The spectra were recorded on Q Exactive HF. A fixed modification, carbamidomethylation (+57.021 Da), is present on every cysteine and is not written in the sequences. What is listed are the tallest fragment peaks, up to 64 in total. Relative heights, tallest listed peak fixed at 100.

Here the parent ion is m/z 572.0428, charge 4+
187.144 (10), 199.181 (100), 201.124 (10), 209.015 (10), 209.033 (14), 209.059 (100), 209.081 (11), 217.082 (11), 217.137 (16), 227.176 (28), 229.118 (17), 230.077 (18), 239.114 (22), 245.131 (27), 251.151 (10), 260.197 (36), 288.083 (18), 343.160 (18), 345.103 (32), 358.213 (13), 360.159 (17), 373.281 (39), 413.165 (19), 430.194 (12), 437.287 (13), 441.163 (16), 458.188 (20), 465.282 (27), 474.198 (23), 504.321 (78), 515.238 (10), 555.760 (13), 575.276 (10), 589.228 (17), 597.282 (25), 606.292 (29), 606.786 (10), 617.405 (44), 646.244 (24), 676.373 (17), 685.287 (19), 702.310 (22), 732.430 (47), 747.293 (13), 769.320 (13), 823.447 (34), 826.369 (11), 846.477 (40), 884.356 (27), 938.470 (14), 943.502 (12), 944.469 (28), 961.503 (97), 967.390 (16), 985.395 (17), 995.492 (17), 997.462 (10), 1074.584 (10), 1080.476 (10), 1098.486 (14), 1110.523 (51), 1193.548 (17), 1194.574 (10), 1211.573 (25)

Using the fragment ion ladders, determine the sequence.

The precursor appears at m/z 572.0428 with charge 4+; its neutral mass is 2284.142 Da.

y-ion series, C-terminus onward, starting at 19.018 (water plus a proton):
y2 260.197: +241.179 = a gap that could be K + L/I
y3 373.281: +113.084 = L/I
y4 504.321: +131.040 = M
y5 617.405: +113.084 = L/I
y6 732.430: +115.025 = D
y7 846.477: +114.047 = N
y8 961.503: +115.026 = D
y9 1074.584: +113.081 = L/I
MH+ - last y ion: 1210.57 = a gap that this step does not resolve

b series, N-terminal residue first, counted from a proton (1.007):
b2 227.176: +226.169 = a mass that would fit L/I + L/I
b4 465.282: +238.106 = a gap that could be H + T
b6 676.373: +211.091 = a gap that could be N + P
b7 823.447: +147.074 = F
b8 938.470: +115.023 = a mass that would fit D
b9 995.492: +57.022 = G
b10 1110.523: +115.031 = a mass that would fit D
b11 1211.573: +101.050 = T

From these steps alone: [gap 226.169][gap 238.106][gap 211.091]F[gap 115.023]G[gap 115.031]TLDNDLML[gap 241.179]. L = Leu or Ile.

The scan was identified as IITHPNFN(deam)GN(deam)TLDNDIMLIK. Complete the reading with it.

II weighs 226.168, for the gap of 226.169.
TH weighs 238.107, for the gap of 238.106.
PN weighs 211.096, for the gap of 211.091.
N(deam) weighs 115.027, for the gap of 115.023.
N(deam) weighs 115.027, for the gap of 115.031.
IK weighs 241.179, for the gap of 241.179.
Peptide mass: 2284.141 Da (calculated).

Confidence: very high, 99%
Peak assignments: 187.144: y3++, 199.181: a2, 201.124: LD-CO internal, 217.082: N(deam)T internal, 217.137: IM-CO internal, 227.176: b2, 229.118: LD internal, 230.077: DN internal, 239.114: TH internal, 245.131: IM internal, 260.197: y2, 288.083: N(deam)GN(deam) internal, 343.160: LDN internal, 345.103: DND internal, 358.213: IML internal, 360.159: DIM internal, 373.281: y3, 437.287: a4, 458.188: LDND internal, 465.282: b4, 474.198: PNFN(deam) internal, 504.321: y4, 555.760: b10++, 597.282: b11-H2O++, 606.292: b11++, 606.786: b11++ isotope, 617.405: y5, 646.244: PNFN(deam)GN(deam) internal, 676.373: b6, 732.430: y6, 823.447: b7, 826.369: b15-NH3++, 846.477: y7, 938.470: b8, 943.502: y8-H2O, 944.469: y8-NH3, 961.503: y8, 995.492: b9, 1074.584: y9, 1110.523: b10, 1193.548: b11-H2O, 1211.573: b11